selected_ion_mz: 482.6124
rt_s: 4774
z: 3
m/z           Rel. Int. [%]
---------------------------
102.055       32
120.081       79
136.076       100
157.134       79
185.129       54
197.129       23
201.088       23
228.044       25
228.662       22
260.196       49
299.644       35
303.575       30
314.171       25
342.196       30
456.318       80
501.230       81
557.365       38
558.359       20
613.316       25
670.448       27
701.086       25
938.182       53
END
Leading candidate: ALEVAEYLTPVLK (99%)
Elemental formula: C68H112N14O20
Matched intensity: 60%
From protein: Ubiquitin-like-conjugating enzyme ATG3 (ATG3, Q0VCL3)
Position in protein: 12-24
Protein's organism: Bos taurus
Order not fixed by the main ion series: A1-L2, V4-E6, P10-V11, L12-K13
Assigned peaks:
* 102.055 = E immonium
* 136.076 = Y immonium
* 157.134 = a2
* 185.129 = b2
* 197.129 = PV internal
* 201.088 = AE internal
* 228.662 = y4(2+)
* 260.196 = y2
* 314.171 = b3
* 456.318 = y4
* 557.365 = y5
* 613.316 = b6
* 670.448 = y6

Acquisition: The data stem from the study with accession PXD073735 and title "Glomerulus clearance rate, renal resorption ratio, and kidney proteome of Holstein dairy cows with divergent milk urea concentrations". The specimen is from Bos taurus. Conditions of this sample: strain: German Holstein; material: kidney cortex and medulla; medium: total mixed ration, 15% crude protein. Proteolysis was carried out with trypsin. Instrument = Q Exactive HF.